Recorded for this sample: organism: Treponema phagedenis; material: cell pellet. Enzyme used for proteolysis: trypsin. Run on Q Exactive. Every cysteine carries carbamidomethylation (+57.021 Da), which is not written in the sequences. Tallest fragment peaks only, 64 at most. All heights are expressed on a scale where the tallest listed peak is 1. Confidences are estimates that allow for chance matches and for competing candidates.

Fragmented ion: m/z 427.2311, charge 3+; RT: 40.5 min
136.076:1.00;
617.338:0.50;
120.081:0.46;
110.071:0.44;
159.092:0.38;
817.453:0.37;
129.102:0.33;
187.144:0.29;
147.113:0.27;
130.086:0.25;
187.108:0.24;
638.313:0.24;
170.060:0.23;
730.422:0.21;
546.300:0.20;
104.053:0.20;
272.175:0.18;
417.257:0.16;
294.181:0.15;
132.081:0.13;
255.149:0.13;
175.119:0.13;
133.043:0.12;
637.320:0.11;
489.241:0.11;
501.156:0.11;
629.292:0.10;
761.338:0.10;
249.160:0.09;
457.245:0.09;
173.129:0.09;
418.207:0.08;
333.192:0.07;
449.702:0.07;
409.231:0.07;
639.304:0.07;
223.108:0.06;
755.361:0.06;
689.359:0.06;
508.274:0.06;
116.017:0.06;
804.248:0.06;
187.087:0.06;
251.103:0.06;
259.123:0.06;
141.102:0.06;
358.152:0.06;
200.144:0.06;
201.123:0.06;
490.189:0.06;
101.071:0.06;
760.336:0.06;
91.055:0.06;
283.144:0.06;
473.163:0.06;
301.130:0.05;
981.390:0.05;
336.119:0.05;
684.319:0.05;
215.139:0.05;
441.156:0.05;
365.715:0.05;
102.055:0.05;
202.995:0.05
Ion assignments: y1 +K = 147.113, y3 +NR = 417.257, y4 +E = 546.300, y5 +A = 617.338, y6 +L = 730.422, y6^2 = 365.715, y7 +S = 817.453, y7^2 = 409.231, y1-H2O = 129.102, y1-NH3 = 130.086, a2 = 272.175, imm(E) = 102.055, imm(Y) = 136.076, imm(W) = 159.092
Best hit: WIYSLAENRK
Certainty: 99%
Chemical formula: C59H90N16O16
Monoisotopic mass: 1278.6721 Da
Bond coverage: 6 of 9
Protein: NusG domain II-containing protein (FUT82_15415, A0A0B7GXF3)